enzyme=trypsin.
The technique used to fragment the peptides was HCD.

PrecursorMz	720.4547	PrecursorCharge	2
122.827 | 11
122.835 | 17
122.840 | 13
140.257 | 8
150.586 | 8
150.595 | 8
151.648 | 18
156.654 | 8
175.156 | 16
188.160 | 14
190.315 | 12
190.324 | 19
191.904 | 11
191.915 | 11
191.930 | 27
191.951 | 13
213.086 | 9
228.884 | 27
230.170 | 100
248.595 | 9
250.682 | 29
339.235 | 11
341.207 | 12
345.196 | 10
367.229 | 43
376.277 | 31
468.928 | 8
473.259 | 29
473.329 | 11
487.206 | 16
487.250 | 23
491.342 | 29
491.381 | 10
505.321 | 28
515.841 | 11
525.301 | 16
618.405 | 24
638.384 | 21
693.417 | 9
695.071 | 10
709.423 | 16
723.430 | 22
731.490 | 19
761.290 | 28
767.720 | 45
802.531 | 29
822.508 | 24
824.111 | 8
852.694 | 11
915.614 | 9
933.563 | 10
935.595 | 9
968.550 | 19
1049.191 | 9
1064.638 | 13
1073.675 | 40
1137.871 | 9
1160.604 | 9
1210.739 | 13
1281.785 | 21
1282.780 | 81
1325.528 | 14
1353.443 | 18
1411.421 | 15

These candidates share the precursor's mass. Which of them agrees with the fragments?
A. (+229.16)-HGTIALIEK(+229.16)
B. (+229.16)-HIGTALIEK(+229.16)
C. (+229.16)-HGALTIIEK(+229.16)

Option: A; peptide: (+229.16)-HGTIALIEK(+229.16). How many b and y ions does each candidate match? 14 for A, 12 for B and 10 for C.

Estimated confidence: 0.99
Annotation:
230.170	whole tag
339.235	a1
367.229	b1
376.277	y1
505.321	y2
525.301	b3
618.405	y3
638.384	b4
709.423	b5
731.490	y4
802.531	y5
822.508	b6
915.614	y6
935.595	b7
1064.638	b8
1073.675	y8